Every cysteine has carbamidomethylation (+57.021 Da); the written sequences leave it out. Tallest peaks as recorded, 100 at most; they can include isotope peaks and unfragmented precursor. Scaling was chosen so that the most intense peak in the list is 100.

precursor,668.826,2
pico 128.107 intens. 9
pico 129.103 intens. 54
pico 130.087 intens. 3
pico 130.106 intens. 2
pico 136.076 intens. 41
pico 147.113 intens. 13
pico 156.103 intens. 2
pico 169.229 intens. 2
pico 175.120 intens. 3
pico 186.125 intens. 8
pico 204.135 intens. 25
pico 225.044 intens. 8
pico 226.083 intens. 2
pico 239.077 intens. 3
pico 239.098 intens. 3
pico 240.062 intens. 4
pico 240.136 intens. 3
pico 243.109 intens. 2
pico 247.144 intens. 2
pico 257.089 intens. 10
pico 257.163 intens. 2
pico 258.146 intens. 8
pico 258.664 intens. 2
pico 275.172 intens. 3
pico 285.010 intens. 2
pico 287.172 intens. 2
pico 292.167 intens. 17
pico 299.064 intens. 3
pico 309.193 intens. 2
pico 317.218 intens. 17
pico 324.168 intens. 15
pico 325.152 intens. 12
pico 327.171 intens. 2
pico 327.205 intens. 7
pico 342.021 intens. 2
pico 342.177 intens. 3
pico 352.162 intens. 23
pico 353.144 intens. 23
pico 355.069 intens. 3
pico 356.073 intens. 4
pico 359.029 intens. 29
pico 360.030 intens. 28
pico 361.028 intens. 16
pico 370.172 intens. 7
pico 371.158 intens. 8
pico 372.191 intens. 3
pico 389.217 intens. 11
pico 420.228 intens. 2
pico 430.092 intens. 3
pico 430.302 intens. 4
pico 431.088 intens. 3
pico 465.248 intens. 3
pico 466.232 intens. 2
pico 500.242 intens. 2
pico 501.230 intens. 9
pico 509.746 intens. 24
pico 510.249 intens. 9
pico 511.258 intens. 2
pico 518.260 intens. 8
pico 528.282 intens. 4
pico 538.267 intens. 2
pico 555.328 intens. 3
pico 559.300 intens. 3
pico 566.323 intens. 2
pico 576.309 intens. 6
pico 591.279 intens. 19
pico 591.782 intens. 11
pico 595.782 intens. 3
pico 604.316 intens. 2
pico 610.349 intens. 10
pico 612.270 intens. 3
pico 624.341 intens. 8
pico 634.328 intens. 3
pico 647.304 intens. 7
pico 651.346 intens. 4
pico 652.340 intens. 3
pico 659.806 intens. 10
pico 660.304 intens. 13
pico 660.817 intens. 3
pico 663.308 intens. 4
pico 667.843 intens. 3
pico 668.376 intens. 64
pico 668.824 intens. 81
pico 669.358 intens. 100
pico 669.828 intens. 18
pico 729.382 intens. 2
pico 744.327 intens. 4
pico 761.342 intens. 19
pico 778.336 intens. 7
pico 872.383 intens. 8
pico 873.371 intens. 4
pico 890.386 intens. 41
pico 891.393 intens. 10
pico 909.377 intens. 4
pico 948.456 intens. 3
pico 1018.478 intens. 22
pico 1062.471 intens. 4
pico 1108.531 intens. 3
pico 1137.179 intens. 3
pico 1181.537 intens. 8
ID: (ac)-LYKENEENQK
Assignment confidence: 0.99
Monoisotopic mass: 1335.6307 Da | Share of listed intensity explained: 47% | Order not shown by the fragments: none
Annotation:
- 147.11: y1 +K
- 275.17: y2 +Q
- 389.22: y3 +N
- 518.26: y4 +E
- 647.30: y5 +E
- 761.34: y6 +N
- 890.39: y7 +E
- 1018.48: y8 +K
- 509.75: y8++
- 1181.54: y9 +Y
- 591.28: y9++
- 156.10: b1 +(ac)-L
- 576.31: b4 +YKE
- 1062.47: b8
- 595.78: b9++ +Q
- 129.10: y1-H2O
- 130.09: y1-NH3
- 257.16: y2-H2O
- 258.15: y2-NH3
- 372.19: y3-NH3
- 500.24: y4-H2O
- 501.23: y4-NH3
- 744.33: y6-NH3
- 872.38: y7-H2O
- 873.37: y7-NH3
- 128.11: a1
- 659.81: precursor-H2O++
- 660.30: precursor-NH3++
- 668.82: precursor++
- 243.11: int NQ
- 292.17: int YK
- 136.08: immonium Y
- 130.11: y1-H2O isotope
- 510.25: y8++ isotope
- 591.78: y9++ isotope
- 891.39: y7 isotope

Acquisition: The origin of the sample is Homo sapiens. The proteins were cleaved with trypsin. Fragmentation method: HCD.